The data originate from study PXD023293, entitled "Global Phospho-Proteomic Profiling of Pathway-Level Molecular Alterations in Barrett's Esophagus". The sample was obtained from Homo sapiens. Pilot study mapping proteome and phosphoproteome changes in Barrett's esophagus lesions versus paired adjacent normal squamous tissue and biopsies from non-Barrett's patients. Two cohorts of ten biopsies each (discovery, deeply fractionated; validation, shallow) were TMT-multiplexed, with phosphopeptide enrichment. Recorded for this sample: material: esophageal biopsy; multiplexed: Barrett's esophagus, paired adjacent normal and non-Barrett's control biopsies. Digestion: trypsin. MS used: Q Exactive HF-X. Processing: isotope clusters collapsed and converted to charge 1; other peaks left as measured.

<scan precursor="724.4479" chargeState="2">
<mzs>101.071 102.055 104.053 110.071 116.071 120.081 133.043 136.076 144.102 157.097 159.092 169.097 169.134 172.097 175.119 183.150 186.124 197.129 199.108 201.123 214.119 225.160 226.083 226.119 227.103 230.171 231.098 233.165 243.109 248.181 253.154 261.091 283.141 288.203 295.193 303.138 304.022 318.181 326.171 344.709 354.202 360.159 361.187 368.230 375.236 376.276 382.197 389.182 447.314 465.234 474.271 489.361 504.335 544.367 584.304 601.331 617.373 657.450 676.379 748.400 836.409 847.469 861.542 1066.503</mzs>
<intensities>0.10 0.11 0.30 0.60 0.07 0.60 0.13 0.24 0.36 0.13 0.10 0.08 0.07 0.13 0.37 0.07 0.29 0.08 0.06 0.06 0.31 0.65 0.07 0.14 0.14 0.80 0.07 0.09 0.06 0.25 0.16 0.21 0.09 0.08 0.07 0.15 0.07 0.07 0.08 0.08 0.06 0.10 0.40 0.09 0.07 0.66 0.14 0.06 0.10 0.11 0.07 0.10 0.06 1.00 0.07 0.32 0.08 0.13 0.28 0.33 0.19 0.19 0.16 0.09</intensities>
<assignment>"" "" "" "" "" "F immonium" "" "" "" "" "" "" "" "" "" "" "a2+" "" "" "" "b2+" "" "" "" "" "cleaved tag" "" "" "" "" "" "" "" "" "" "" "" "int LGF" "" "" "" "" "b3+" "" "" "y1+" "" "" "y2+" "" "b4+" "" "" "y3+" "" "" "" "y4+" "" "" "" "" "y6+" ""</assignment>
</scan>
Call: NVFLLGFIPAK[+229.1629]
Conf.: almost certain, 99%
Close rivals: none in contention
PTMs: a TMT 6/10/11-plex tag on K11
Formula: C69[13C]4H115N14[15N]O15
Calculated monoisotopic mass: 1446.8802 Da
Explained intensity: 37%
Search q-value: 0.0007
Protein match: Regulator of nonsense transcripts 1 (UPF1, Q92900)
Residues: 190-200
Protein's organism: Homo sapiens
Neutral mass: 1446.881 Da